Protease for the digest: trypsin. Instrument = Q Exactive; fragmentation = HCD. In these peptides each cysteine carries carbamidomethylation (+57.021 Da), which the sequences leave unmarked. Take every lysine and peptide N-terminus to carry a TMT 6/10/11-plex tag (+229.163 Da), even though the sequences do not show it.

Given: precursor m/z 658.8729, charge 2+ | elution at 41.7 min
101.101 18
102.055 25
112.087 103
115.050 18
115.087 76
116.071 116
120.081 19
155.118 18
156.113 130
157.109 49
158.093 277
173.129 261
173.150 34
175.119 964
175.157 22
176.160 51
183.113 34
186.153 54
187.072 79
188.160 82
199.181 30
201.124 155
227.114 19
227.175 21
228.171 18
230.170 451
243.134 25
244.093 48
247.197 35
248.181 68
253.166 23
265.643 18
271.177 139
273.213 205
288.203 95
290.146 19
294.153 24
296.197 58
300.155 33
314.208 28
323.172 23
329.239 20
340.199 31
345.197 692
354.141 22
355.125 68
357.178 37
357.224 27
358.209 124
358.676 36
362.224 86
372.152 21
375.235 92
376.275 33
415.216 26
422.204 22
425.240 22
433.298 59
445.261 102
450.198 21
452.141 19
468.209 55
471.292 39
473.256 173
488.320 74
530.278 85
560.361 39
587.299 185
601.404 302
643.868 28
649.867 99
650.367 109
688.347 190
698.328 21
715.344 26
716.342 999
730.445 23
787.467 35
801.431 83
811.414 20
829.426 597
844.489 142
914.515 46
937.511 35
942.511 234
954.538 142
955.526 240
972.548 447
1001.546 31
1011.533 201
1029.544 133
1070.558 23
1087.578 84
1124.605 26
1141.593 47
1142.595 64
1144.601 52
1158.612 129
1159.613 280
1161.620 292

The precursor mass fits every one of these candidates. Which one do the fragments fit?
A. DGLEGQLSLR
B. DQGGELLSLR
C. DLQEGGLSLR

B fits best.

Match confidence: 99%
Peak assignments:
102.055 Imm-E
112.087 Imm-R-NH3
115.050 internal GG
157.109 y1-H2O
158.093 y1-NH3
173.129 internal LS-CO
175.119 y1
183.113 internal LS-H2O
187.072 internal GE
199.181 internal LL-CO
201.124 internal LS
227.175 internal LL
230.170 tag ion
243.134 internal EL
244.093 internal GGE
271.177 y2-NH3
288.203 y2
296.197 internal LLS-H2O
300.155 internal GEL
314.208 internal LLS
345.197 b1
357.178 internal GGEL
357.224 y3-H2O
358.209 y3-NH3
372.152 internal QGGE
375.235 y3
445.261 a2
471.292 y4-NH3
473.256 b2
488.320 y4
530.278 b3
587.299 b4
601.404 y5
649.867 prec-H2O 2+
650.367 prec-H2O 2+ M+1
688.347 a5
698.328 b5-H2O
716.342 b5
730.445 y6
787.467 y7
801.431 a6
811.414 b6-H2O
829.426 b6
844.489 y8
914.515 a7
942.511 b7
954.538 y9-H2O
955.526 y9-NH3
972.548 y9
1001.546 a8
1011.533 b8-H2O
1029.544 b8